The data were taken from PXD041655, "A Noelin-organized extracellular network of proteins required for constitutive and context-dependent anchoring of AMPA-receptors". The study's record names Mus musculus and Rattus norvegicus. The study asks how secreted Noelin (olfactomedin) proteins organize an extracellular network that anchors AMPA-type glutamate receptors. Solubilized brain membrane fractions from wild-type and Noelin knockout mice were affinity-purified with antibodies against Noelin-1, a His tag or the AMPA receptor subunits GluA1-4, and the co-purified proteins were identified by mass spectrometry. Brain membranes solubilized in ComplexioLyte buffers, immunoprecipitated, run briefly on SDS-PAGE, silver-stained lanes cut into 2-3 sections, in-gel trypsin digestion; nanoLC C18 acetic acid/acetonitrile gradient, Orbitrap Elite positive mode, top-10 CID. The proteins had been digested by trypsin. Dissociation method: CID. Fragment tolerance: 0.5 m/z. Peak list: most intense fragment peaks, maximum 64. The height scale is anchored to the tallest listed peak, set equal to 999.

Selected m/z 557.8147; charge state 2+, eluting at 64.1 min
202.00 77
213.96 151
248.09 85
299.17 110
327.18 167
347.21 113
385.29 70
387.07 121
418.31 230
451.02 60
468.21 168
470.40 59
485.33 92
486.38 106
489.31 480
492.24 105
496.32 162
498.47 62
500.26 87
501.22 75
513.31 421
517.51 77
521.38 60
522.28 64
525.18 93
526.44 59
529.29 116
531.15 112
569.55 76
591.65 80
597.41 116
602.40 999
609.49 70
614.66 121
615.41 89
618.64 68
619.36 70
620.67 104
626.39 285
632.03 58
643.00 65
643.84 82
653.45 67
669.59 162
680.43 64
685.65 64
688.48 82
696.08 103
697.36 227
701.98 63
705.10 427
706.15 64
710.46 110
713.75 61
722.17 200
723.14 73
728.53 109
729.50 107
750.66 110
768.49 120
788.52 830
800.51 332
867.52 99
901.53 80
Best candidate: (+27.99)-SFHILAVATK
Conf.: possible, 50%
Close rivals: S(+27.99)FHILAVATK [possible, 40%]
The fragments leave the site open.
Peak annotations (top candidate):
- y6, 602.40
- y5, 489.31
- b4, 513.31
- b5, 626.39
- y4, 418.31
- b6, 697.36
- a7, 768.49
- b8, 867.52
- a4, 485.33
- y2, 248.09